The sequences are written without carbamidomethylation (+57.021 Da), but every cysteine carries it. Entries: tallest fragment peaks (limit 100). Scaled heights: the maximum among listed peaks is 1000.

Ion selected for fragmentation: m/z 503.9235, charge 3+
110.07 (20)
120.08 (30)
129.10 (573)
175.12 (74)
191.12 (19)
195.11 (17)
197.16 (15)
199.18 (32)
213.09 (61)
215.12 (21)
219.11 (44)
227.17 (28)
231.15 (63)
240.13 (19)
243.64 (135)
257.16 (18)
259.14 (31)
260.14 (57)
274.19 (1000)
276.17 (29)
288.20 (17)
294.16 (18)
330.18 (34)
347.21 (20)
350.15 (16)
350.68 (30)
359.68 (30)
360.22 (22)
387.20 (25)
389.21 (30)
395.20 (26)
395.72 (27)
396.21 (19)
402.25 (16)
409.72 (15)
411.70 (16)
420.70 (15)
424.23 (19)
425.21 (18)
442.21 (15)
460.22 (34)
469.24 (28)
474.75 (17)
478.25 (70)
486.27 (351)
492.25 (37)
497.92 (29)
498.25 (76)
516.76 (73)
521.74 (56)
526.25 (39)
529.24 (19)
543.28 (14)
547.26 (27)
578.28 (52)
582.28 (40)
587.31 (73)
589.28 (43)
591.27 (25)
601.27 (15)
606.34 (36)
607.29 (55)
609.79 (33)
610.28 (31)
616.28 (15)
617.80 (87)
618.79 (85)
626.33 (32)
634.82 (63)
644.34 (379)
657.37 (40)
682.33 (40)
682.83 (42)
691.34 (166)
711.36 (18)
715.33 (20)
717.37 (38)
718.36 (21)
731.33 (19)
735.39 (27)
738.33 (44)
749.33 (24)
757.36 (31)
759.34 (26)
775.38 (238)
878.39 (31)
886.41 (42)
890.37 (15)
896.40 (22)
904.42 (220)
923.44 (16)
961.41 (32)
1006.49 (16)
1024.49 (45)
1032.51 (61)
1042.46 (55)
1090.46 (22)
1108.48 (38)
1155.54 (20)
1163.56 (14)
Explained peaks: 175.12 y1; 274.19 y2; 389.21 y3; 195.11 y3++; 486.27 y4; 243.64 y4++; 587.31 y5; 294.16 y5++; 644.34 y6; 775.38 y7; 904.42 y8; 1032.51 y9; 516.76 y9++; 1163.56 y10; 582.28 y10++; 617.80 y11++; 691.34 y12++; 276.17 b2; 347.21 b3; 478.25 b4; 606.34 b5; 735.39 b6; 923.44 b8; 1024.49 b9; 618.79 b11++; 257.16 y2-NH3; 469.24 y4-NH3; 626.33 y6-H2O; 757.36 y7-H2O; 886.41 y8-H2O; 682.33 y12-H2O++; 259.14 b2-NH3; 330.18 b3-NH3; 717.37 b6-H2O; 718.36 b6-NH3; 359.68 b6-NH3++; 425.21 b7-NH3++; 1006.49 b9-H2O; 609.79 b11-H2O++; 610.28 b11-NH3++; 497.92 prec-H2O+++; 498.25 prec-NH3+++; 191.12 int. FA-CO; 213.09 int. PD; 219.11 int. FA; 260.14 int. MK; 350.15 int. FAM; 460.22 int. AMKE; 120.08 imm(F); 682.83 y12-H2O++ M+1
Best candidate: KFAMKEMGTPDVR (confident, 99%)
Molecular formula: C65H108N18O19S2
Error: +0.5 ppm
Backbone bonds with an ion: 12 of 12

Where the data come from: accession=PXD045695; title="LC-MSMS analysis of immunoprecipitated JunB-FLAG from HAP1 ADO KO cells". The sample derives from Homo sapiens. Sample conditions: strain: HAP1; material: cells; genotype: ADO knockout, transfected with JUNB-FLAG plasmid; health: chronic myelogenous leukemia derived cell line; treatment: non-targeting control siRNA; dose: 25 nM siRNA; medium: IMDM; extract: JUNB-FLAG immunoprecipitation (Flag-Trap), Arg-C digest. How were the spectra acquired? On Orbitrap Eclipse, using HCD.